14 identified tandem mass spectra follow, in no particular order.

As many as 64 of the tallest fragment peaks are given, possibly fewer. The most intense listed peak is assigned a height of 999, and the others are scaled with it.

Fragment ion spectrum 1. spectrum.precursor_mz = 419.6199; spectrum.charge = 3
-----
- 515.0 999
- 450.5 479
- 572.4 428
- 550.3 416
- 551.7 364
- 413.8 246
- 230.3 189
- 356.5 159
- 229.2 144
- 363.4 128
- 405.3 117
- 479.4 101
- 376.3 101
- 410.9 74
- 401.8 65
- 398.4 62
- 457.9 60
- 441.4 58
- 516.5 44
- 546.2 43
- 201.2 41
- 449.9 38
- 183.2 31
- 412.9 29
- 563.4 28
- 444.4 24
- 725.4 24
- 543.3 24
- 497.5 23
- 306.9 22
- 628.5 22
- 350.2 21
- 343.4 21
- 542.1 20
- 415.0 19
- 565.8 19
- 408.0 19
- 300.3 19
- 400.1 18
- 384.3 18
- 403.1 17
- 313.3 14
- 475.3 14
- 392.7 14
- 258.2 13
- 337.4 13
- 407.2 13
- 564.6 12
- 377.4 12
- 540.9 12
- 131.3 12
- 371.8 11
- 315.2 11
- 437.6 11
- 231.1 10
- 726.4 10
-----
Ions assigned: b(4)++ at 306.9 | b(1) at 343.4 | b(5)++ at 363.4 | y(1) at 376.3 | y(1) 13C at 377.4 | p-H2O+++ at 413.8 | b(6)++ at 441.4 | b(2) at 444.4 | y(6)++ at 457.9 | y(3)-NH3 at 628.5
Candidate: (+229.16)-LTAPLRK(+229.16) (very likely, 90%)

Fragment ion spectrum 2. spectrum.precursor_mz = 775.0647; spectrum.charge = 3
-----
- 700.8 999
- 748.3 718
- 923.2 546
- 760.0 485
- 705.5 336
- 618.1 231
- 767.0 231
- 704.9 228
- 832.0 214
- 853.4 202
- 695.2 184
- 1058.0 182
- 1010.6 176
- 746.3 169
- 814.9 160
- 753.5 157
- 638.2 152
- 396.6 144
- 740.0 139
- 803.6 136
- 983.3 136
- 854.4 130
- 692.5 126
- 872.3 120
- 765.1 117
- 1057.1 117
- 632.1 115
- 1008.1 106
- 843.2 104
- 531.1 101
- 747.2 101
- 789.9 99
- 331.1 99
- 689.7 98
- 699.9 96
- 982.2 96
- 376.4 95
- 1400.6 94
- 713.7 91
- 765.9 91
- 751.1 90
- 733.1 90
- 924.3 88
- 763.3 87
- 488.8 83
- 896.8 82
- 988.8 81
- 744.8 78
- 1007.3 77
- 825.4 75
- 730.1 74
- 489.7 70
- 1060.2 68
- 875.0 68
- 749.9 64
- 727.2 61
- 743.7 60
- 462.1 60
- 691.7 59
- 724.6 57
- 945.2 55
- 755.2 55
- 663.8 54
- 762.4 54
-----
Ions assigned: b(1) at 331.1 | b(7)++ at 462.1 | y(4) at 531.1 | y(5) at 618.1 | b(10)++ at 632.1 | b(4) at 638.2 | b(11)++ at 689.7 | y(12)-H2O++ at 691.7 | b(5) at 695.2 | y(12)++ at 700.8 | b(12)++ at 746.3 | b(13)++ at 803.6 | y(14)++ at 814.9 | y(15)++ at 843.2 | b(14)++ at 853.4 | b(15)++ at 896.8 | b(7) at 923.2 | b(7) 13C at 924.3 | y(8) at 945.2 | b(17)++ at 1010.6 | y(9) at 1060.2
Candidate: (+229.16)-TPPLGPMPNEDIDVSNLER (near certain, 99%)

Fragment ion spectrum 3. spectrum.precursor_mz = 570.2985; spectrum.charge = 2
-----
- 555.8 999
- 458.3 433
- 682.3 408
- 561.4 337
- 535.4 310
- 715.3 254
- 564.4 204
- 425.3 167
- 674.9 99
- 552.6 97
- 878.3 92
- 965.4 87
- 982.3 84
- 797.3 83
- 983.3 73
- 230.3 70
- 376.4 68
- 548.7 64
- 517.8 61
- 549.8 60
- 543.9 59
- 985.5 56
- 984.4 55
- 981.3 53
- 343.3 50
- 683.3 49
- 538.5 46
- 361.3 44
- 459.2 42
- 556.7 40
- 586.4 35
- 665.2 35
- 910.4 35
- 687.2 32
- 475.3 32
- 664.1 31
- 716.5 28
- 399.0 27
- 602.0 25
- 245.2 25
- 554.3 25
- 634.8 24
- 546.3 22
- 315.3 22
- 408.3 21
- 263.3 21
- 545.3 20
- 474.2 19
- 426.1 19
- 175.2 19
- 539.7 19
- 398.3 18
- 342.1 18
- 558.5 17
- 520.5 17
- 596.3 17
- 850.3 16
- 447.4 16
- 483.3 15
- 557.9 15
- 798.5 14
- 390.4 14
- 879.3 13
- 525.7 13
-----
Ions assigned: y(2)-NH3 at 245.2 | a(1) at 315.3 | b(1) at 343.3 | y(3) at 425.3 | y(3) 13C at 426.1 | b(2) at 458.3 | b(2) 13C at 459.2 | y(4) at 554.3 | p-H2O++ at 561.4 | b(3) at 586.4 | y(5)-H2O at 664.1 | y(5)-NH3 at 665.2 | y(5) at 682.3 | y(5) 13C at 683.3 | b(4) at 715.3 | b(4) 13C at 716.5 | y(6) at 797.3 | b(5) at 878.3 | b(5) 13C at 879.3 | b(6) at 965.4
Candidate: (+229.16)-IDQEYSR (near certain, 98%)

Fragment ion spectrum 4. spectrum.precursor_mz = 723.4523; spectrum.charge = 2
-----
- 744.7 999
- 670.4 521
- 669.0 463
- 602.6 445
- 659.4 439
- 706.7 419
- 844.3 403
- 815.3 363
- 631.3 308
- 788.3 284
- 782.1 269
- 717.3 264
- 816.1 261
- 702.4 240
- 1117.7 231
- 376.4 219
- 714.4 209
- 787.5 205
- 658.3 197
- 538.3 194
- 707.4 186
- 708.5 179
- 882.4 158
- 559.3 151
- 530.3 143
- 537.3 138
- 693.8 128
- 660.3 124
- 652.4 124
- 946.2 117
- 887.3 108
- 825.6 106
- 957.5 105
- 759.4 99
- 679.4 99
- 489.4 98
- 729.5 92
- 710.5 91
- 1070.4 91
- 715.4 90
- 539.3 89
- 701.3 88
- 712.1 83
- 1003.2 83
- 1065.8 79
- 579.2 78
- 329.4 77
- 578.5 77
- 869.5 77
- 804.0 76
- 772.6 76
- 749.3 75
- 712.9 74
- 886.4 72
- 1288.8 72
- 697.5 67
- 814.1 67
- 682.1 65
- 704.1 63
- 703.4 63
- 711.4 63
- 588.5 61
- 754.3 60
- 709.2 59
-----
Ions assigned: b(1) at 329.4 | y(1) at 376.4 | y(2) at 489.4 | b(3) at 559.3 | y(3) at 602.6 | b(4) at 658.3 | p-H2O++ at 714.4 | y(4) at 717.3 | b(5) at 729.5 | y(5) at 788.3 | b(6) at 844.3 | y(6)-H2O at 869.5 | y(6) at 887.3 | b(7) at 957.5 | b(8) at 1070.4 | y(8) at 1117.7
Candidate: (+229.16)-VTEVADLLK(+229.16) (near certain, 99%)

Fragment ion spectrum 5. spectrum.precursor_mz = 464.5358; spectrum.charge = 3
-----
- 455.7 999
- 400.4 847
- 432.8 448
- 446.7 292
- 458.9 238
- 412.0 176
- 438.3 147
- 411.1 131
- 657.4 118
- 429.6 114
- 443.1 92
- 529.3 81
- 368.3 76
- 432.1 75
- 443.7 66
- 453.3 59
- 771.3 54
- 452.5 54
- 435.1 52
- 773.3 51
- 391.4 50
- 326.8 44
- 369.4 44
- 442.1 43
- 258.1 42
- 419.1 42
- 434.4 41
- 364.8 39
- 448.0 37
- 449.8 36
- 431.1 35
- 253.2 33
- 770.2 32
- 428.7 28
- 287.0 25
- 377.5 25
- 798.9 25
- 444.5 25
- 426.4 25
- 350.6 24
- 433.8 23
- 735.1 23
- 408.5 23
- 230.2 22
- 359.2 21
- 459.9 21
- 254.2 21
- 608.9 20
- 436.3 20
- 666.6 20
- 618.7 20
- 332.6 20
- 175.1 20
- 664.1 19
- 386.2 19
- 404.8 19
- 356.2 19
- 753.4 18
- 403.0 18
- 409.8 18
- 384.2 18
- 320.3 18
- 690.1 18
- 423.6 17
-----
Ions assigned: y(6)++ at 364.8 | p-H2O+++ at 458.9 | y(4) at 529.3 | y(5) at 657.4
Candidate: (+229.16)-C(+57.02)C(+57.02)NAQC(+57.02)GHR (very likely, 90%)

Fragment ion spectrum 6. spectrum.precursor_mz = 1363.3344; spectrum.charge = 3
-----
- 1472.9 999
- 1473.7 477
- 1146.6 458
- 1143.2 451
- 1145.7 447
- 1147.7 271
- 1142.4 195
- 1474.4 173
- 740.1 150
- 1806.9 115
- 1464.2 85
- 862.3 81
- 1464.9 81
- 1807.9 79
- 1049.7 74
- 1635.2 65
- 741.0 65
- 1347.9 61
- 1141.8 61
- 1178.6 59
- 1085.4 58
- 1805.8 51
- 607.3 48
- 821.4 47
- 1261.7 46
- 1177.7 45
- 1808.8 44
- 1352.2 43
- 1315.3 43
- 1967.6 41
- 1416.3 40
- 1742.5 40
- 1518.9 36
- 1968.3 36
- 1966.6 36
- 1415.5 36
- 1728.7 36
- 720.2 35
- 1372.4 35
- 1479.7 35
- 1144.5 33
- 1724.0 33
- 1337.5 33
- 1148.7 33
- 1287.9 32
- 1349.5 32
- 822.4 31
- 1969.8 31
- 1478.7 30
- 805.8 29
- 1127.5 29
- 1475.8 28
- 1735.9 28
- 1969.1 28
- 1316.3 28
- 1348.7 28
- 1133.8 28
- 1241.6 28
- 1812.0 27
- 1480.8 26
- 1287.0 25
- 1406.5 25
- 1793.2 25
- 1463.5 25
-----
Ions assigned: y(4) at 607.3 | b(9)++ at 740.1 | y(6) at 821.4 | y(6) 13C at 822.4 | b(11)++ at 862.3 | b(17)++ at 1142.4 | y(9) at 1145.7 | b(18)++ at 1177.7 | b(9) at 1478.7 | b(9) 13C at 1479.7 | y(16) at 1805.8
Candidate: (+229.16)-STSENK(+229.16)EEDMLSGTEADAGC(+57.02)GLSDPNLTLSSGK(+229.16) (very likely, 90%)

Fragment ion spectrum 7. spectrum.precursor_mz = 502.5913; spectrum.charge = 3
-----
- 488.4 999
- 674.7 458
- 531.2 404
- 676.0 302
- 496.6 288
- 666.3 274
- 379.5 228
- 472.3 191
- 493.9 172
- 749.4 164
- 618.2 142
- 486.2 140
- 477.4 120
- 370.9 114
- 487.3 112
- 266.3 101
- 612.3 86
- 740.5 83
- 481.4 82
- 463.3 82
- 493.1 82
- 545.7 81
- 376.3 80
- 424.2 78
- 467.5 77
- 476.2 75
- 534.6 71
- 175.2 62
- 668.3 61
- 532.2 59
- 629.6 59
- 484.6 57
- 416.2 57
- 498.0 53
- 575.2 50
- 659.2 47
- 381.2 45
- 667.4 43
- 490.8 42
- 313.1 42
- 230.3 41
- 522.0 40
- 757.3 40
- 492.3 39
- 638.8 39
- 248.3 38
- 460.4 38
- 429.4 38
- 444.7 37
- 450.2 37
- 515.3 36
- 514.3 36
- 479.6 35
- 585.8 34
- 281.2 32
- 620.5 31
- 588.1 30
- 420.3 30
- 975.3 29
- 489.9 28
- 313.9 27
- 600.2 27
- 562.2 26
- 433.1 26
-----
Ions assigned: y(1) at 175.2 | y(4)++ or b(3)++ at 266.3 | y(6)++ at 379.5 | b(2) at 416.2 | y(7)++ at 444.7 | y(8)++ or b(7)++ at 488.4 | p-H2O+++ at 496.6 | y(4) or b(3) at 531.2 | y(9)++ at 545.7 | b(4)-H2O at 600.2 | b(4) at 618.2 | b(10)++ at 666.3 | b(5) at 749.4 | y(6) at 757.3
Candidate: (+229.16)-GEDSMPESLRR (near certain, 99%)

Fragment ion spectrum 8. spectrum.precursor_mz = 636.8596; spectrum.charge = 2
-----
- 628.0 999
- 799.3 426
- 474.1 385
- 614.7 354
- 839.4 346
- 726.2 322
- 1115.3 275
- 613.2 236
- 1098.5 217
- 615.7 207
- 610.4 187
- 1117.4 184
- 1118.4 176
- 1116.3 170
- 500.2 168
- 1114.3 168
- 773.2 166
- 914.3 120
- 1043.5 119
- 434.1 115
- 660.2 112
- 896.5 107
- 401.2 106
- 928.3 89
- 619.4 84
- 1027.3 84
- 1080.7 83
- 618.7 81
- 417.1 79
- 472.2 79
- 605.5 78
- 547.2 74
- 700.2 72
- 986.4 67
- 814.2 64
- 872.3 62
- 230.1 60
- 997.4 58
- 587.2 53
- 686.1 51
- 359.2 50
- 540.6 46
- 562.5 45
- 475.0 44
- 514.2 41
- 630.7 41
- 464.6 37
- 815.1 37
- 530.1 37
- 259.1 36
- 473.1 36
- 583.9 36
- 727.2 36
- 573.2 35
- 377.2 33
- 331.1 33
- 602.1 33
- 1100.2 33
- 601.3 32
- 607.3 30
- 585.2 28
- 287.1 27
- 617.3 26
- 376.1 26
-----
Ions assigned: y(4)++ at 230.1 | y(5)++ at 287.1 | a(1) at 331.1 | b(1) at 359.2 | b(2) at 474.1 | b(2) 13C at 475.0 | y(5) at 573.2 | b(3) at 587.2 | p-H2O++ at 628.0 | b(4) at 700.2 | y(7) at 799.3 | b(5) at 814.2 | b(5) 13C at 815.1 | y(8) at 914.3 | b(6) at 928.3 | b(8) at 1098.5
Candidate: (+229.16)-EDLLNNVAR (near certain, 99%)

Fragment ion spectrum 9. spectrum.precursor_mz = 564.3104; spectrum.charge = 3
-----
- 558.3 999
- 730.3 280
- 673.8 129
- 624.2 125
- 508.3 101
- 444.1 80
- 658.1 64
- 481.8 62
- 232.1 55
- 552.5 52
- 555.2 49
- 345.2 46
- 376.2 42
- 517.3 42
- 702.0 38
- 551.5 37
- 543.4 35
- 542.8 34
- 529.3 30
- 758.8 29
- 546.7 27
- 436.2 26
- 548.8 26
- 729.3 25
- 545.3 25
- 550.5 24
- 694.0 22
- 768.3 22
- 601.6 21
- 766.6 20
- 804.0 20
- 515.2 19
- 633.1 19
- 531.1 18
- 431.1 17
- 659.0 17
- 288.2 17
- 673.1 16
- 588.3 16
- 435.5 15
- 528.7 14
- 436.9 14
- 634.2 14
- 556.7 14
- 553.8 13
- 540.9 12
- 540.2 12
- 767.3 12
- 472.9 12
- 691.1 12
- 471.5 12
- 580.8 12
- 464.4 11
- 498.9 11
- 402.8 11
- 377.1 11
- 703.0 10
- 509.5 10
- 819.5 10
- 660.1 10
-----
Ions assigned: y(2) at 232.1 | y(3) at 345.2 | y(4) or y(9)++ at 444.1 | b(8)++ at 481.8 | b(9)-H2O++ at 508.3 | b(9)++ at 517.3 | y(5) at 543.4 | b(11)++ at 624.2 | b(12)++ at 673.8 | y(7) at 729.3 | b(13)++ at 730.3 | b(14)++ at 758.8
Candidate: (+229.16)-SASTDLGTADVVLGR (near certain, 99%)

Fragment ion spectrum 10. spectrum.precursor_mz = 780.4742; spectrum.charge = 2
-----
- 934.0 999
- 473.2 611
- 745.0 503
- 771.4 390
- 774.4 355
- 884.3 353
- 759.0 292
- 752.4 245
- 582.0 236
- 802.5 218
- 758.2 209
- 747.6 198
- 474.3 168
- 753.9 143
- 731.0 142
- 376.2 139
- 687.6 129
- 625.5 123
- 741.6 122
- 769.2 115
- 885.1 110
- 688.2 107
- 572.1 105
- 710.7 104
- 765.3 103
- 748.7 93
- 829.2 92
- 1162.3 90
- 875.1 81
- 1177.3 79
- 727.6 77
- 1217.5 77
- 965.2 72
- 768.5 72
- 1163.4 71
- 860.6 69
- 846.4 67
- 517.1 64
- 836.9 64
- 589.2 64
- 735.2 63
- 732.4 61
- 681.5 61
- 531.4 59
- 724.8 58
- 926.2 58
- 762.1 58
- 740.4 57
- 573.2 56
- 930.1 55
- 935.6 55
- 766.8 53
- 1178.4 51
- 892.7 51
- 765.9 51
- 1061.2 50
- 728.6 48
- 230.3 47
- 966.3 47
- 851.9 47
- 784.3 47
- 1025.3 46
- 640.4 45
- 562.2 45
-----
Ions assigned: y(1) at 376.2 | b(3) at 517.1 | y(3) at 562.2 | y(5)-H2O at 740.4 | y(5) at 758.2 | p-H2O++ at 771.4 | b(6)-H2O at 784.3 | b(6) at 802.5 | y(6) at 829.2 | y(10) at 1217.5
Candidate: (+229.16)-LSSLTAPVGEK(+229.16) (very likely, 90%)

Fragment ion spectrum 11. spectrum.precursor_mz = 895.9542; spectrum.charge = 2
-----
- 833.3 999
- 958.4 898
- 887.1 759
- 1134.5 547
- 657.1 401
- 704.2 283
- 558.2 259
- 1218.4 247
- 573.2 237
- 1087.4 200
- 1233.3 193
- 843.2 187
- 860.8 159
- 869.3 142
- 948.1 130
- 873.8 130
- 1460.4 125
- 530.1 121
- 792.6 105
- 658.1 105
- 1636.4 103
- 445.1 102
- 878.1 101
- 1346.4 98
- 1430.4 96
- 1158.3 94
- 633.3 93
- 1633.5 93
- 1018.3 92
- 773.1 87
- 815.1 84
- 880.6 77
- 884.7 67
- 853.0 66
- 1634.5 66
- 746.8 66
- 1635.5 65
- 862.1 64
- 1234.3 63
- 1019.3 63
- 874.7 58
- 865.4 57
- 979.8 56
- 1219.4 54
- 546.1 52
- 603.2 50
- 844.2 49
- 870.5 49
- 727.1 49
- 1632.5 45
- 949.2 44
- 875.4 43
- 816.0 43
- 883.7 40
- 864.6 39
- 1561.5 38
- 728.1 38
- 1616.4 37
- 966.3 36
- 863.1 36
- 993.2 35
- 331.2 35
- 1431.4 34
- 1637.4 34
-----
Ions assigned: b(1) at 331.2 | b(2) at 445.1 | a(3) at 530.1 | y(4) at 546.1 | b(3) at 558.2 | y(5) at 633.3 | b(4) at 657.1 | b(4) 13C at 658.1 | y(6) at 704.2 | y(7)-H2O or a(5) at 815.1 | y(7) at 833.3 | b(5) at 843.2 | b(5) 13C at 844.2 | p-H2O++ at 887.1 | y(8) at 948.1 | y(8) 13C at 949.2 | b(6) at 958.4 | b(7) at 1087.4 | y(9) at 1134.5 | b(8) at 1158.3 | y(10) at 1233.3 | y(10) 13C at 1234.3 | y(11) at 1346.4 | b(11) at 1430.4 | b(11) 13C at 1431.4 | y(12) at 1460.4
Candidate: (+229.16)-TNLVWDEASGQWR (near certain, 99%)

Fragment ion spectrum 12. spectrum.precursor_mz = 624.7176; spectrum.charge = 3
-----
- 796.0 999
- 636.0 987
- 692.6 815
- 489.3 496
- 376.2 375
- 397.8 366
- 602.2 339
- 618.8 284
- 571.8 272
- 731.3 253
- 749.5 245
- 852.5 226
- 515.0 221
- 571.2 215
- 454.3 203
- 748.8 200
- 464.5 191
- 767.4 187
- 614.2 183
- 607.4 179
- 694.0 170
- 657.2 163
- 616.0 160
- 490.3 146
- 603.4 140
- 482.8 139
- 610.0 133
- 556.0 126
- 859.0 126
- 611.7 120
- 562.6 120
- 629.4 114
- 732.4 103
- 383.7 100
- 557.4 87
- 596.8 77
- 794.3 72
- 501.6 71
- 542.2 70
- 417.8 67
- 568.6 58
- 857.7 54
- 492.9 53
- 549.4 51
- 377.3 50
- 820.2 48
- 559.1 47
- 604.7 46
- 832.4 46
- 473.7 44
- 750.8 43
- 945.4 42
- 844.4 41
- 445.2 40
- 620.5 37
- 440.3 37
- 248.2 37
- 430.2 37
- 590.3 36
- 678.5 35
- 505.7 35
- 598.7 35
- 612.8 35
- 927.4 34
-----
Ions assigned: y(1) at 376.2 | y(1) 13C at 377.3 | b(6)++ or y(6)-H2O++ at 464.5 | y(2) at 489.3 | y(2) 13C at 490.3 | b(7)++ at 515.0 | b(8)++ at 571.2 | y(3) at 602.2 | b(3) at 614.2 | p-H2O+++ at 618.8 | b(9)++ at 636.0 | y(10)++ at 678.5 | b(10)++ at 692.6 | y(4) at 731.3 | y(4) 13C at 732.4 | b(11)++ at 748.8 | y(5) at 844.4 | b(6) at 927.4 | y(6) at 945.4
Candidate: (+229.16)-RMPALETLEILK(+229.16) (near certain, 99%)

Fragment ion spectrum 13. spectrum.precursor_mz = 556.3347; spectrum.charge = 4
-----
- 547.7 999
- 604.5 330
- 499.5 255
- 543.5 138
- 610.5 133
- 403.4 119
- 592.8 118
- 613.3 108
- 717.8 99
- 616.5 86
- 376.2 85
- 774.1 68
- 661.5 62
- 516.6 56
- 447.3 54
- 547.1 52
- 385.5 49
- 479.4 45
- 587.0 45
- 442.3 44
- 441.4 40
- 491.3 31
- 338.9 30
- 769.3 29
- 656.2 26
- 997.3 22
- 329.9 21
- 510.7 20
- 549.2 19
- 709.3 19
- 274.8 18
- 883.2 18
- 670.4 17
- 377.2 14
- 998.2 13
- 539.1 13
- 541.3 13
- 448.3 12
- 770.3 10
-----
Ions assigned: y(4)++ at 338.9 | y(1) at 376.2 | y(1) 13C at 377.2 | b(2) at 442.3 | y(2) at 447.3 | y(2) 13C at 448.3 | b(7)++ at 499.5 | b(3) at 541.3 | b(8)++ at 547.7 | y(9)-H2O++ at 604.5 | y(9)++ at 613.3 | b(11)++ at 717.8 | b(12)++ at 774.1
Candidate: (+229.16)-VLVDINNPEPLIQTAK(+229.16) (near certain, 99%)

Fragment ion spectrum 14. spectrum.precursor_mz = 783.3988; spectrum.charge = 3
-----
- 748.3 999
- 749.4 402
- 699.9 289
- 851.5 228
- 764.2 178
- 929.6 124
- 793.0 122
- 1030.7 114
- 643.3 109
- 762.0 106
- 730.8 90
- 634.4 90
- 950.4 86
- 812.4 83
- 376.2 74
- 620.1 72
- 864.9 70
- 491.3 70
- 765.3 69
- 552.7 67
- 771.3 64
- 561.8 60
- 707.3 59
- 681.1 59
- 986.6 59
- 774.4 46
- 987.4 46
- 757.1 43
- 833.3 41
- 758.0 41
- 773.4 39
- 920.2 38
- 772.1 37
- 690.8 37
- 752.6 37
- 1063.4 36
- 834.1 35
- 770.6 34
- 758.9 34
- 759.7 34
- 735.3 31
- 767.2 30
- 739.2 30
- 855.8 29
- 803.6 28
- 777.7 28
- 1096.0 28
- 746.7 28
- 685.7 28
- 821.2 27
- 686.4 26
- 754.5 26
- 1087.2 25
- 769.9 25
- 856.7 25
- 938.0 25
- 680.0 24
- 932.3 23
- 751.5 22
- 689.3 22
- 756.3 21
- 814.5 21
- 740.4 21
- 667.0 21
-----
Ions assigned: y(1) at 376.2 | y(2) at 491.3 | y(3) at 620.1 | b(9)-H2O++ at 634.4 | b(9)++ at 643.3 | y(4)-H2O at 689.3 | b(10)++ at 699.9 | y(4) at 707.3 | y(5) at 764.2 | y(5) 13C at 765.3 | b(12)++ at 793.0 | b(13)-H2O++ at 812.4 | y(6) at 851.5 | b(15)++ at 929.6 | y(7) at 950.4 | y(8) at 1063.4
Candidate: (+229.16)-ASFSHDFTYLVSGSEDK(+229.16) (near certain, 99%)

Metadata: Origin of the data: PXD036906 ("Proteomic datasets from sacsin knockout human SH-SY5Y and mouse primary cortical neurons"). The sample comes from Mus musculus. Protease for the digest: trypsin. MS2 fragmentation method: CID. Fragments were measured at unit resolution, so match them within 0.5 m/z.